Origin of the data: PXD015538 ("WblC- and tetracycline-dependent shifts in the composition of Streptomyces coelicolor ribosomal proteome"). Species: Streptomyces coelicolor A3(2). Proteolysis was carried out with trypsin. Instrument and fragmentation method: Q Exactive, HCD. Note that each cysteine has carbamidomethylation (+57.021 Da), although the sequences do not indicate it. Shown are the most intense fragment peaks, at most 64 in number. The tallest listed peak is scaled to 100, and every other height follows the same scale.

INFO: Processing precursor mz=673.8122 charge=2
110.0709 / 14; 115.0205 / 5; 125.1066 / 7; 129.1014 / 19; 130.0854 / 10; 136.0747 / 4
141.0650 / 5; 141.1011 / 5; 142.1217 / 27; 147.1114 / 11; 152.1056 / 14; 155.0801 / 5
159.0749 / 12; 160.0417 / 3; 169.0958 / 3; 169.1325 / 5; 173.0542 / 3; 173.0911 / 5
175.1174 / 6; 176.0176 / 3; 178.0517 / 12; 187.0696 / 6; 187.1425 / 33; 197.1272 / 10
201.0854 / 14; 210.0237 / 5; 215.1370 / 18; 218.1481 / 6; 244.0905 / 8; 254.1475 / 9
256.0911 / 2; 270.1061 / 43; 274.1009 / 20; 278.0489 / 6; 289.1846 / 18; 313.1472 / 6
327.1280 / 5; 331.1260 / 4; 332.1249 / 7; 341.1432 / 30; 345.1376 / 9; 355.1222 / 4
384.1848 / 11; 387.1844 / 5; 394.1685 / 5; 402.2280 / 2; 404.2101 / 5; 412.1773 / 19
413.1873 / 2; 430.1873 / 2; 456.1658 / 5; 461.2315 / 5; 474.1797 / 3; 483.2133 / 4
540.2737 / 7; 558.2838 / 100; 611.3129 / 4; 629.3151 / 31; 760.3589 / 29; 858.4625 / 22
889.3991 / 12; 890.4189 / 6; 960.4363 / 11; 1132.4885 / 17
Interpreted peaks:
129.10: y1-H2O
130.09: y1-NH3
141.07: int(TG-H2O)
141.10: int(AP-CO)
147.11: y1
155.08: int(PG)
159.07: int(TG)
169.10: int(AP)
173.05: int(GN[Deamidated])
173.09: int(AE-CO)
187.07: int(N[Deamidated]A)
187.14: a2
197.13: b2-H2O
201.09: int(AE)
215.14: b2
218.15: y2
244.09: int(GN[Deamidated]A)
254.15: b3-H2O
256.09: int(TGN[Deamidated]-H2O)
270.11: int(PGD)
274.10: int(TGN[Deamidated])
289.18: y3
332.12: int(AEM)
341.14: int(APGD)
345.14: int(TGN[Deamidated]A)
387.18: b4
404.21: y4
412.18: int(PGDAA)
461.23: y5
540.27: y6-H2O
558.28: y6
611.31: y7-H2O
629.32: y7
760.36: y8
889.40: y9
960.44: y10
1132.49: y12
Matches: {"LTGN[Deamidated]AEMAPGDAAK": "confident, 99%"}
Mods: deamidation on N4; Formula: C55H91N15O22S; Matched intensity: 74%; Source protein: Large ribosomal subunit protein bL35 (rpmI, O88059); Position in protein: 44-57; Taxon: Streptomyces coelicolor